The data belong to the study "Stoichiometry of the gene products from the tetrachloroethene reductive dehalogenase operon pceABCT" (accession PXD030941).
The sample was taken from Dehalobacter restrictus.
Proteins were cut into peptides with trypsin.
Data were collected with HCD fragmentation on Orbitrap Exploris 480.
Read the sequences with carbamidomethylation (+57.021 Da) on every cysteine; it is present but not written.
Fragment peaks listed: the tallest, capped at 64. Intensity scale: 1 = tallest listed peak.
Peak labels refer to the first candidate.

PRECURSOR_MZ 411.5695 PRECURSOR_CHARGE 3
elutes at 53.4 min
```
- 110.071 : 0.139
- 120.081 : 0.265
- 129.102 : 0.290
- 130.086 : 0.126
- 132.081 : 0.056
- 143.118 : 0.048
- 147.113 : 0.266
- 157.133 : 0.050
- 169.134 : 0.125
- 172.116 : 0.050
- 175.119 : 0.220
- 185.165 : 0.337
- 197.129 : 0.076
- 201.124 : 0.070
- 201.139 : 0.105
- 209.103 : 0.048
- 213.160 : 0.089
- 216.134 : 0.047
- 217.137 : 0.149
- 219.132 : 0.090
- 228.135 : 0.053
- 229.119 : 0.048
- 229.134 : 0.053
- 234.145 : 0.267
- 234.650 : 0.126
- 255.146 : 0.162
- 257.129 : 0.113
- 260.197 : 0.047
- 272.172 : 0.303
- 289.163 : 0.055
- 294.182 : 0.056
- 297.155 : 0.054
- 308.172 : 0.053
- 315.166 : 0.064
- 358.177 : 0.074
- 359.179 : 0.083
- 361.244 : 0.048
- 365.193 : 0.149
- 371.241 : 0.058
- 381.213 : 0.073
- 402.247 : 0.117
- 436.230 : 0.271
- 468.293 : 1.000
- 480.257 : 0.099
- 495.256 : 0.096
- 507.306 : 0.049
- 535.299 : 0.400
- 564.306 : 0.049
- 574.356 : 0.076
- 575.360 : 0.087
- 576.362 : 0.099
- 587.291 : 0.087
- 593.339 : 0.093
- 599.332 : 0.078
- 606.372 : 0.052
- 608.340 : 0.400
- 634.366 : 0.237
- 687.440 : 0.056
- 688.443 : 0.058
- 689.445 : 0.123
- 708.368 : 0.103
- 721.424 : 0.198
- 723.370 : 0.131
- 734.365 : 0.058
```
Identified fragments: {"y1 +R": 175.119, "y2 +P": 272.172, "y3 +V": 371.241, "y4 +P": 468.293, "y4++": 234.650, "y5 +M": 599.332, "b2 +NL": 228.135, "b3 +H": 365.193, "b4 +A": 436.230, "b5 +V": 535.299, "b6 +V": 634.366, "y2-NH3": 255.146, "a5": 507.306, "a6": 606.372, "internal PVP": 294.182, "internal HAV": 308.172, "imm. H": 110.071}
ID: NLHAVVMPVPR - 99%
Formula: C55H93N17O13S
Error: +0.6 ppm
Intensity explained: 40%
Cleavages seen: 9 of 10
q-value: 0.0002
Observed mass: 1231.687 Da
Order not fixed by the main ion series: N1-L2